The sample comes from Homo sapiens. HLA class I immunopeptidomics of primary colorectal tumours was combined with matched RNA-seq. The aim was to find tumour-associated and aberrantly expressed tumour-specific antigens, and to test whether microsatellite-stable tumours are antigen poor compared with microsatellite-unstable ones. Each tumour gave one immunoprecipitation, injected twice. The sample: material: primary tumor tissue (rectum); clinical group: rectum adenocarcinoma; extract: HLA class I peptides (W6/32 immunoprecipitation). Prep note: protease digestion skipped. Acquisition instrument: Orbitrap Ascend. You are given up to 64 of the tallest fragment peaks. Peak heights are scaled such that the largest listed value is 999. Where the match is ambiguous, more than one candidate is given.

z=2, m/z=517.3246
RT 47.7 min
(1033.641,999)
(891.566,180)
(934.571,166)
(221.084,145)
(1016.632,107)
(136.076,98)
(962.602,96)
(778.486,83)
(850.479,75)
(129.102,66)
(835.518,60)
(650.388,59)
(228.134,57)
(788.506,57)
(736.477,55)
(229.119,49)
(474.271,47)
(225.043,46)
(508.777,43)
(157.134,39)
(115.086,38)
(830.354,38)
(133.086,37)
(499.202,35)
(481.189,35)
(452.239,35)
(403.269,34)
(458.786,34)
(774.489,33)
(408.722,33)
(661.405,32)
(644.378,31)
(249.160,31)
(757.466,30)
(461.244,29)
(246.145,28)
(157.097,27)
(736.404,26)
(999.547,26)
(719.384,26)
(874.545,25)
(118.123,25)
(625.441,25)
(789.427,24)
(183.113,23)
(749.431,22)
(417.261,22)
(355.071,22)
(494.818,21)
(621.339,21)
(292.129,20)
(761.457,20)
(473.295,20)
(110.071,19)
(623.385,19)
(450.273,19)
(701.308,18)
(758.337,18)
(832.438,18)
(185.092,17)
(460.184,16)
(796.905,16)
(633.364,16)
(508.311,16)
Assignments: y2 +QV (246.145), y5 +KLY (650.388), y6 +K (778.486), y7 +I (891.566), y8 +A (962.602), b6 (625.441), b7 +Y (788.506), b8++ +Q (458.786), y2-H2O (228.134), y2-NH3 (229.119), y5-NH3 (633.364), y6-NH3 (761.457), y7-NH3 (874.545), y8-NH3++ (473.295), b8-NH3++ (450.273), a2 (115.086), prec (1033.641), imm(Y) (136.076)
Best hit: AAIKKLYQV (0.99)
Mods: none; Molecular formula: C49H84N12O12; Calculated mass: 1032.6332 Da; Matched intensity: 52%; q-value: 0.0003; Protein: Macrophage-capping protein (CAPG, P40121); Measured neutral mass: 1032.635 Da; Residues whose order the peaks leave open: K5-L6
Probable co-eluting peptide: SPTKRDFAL/2 at m/z 517.79, with b2 (185.092), y5 (621.339), y6 (749.431), b7 (832.438), y7 (850.479)